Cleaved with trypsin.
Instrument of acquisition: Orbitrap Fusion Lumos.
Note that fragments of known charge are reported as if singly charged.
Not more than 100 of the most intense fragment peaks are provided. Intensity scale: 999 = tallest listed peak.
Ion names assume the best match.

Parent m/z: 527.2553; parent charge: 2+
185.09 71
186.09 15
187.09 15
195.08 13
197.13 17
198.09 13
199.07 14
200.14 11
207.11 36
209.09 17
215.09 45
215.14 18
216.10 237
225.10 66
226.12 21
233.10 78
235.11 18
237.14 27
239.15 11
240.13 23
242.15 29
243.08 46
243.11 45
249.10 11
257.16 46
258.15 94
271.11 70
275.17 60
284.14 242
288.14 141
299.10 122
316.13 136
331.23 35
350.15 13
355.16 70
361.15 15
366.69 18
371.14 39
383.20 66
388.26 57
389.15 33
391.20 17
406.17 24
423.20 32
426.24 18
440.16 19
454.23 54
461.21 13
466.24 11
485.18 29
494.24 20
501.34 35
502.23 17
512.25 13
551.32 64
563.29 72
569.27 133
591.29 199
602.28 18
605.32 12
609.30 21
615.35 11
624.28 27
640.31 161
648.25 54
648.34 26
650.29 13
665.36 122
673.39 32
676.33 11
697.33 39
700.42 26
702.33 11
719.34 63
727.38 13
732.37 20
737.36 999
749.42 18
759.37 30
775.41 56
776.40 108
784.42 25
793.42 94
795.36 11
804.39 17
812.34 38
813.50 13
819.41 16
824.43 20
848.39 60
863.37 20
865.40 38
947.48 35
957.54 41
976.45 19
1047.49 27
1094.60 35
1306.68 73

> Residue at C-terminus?
Lysine, i.e. K.

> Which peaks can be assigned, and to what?
275.17 (y2 +QK), 388.26 (y3 +L), 551.32 (y4 +Y), 665.36 (y5 +N), 793.42 (y6 +Q), 389.15 (b3 +EMQ), 257.16 (y2-H2O), 258.15 (y2-NH3), 648.34 (y5-NH3), 776.40 (y6-NH3), 243.08 (b2-H2O), 371.14 (b3-H2O), 485.18 (b4-H2O), 648.25 (b5-H2O), 233.10 (a2), 361.15 (a3)

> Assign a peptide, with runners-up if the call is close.
EMQNYLQK
Estimated confidence: 99%

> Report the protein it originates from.
General negative regulator of transcription subunit 1 (CDC39, P25655), residues 600 to 607.

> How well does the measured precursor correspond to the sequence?
m/z (calc) = 527.2553; error = 0.0 ppm.